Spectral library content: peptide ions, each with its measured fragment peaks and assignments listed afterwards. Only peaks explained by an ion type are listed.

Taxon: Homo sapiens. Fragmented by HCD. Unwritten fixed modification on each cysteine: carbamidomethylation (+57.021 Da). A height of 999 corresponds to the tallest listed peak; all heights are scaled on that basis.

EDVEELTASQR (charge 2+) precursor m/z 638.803
102.055;245 [a1], 175.119;311 [y1]
217.082;72 [a2], 227.066;90 [b2-H2O]
245.077;706 [b2], 326.134;263 [b3-H2O]
344.145;270 [b3], 358.159;64 [int. VEE]
390.209;271 [y3], 455.177;65 [b4-H2O]
461.246;420 [y4], 473.188;128 [b4]
562.294;999 [y5], 675.378;636 [y6]
804.424;517 [y7], 933.463;583 [y8]
1032.527;102 [y9]
Est. probability: 99%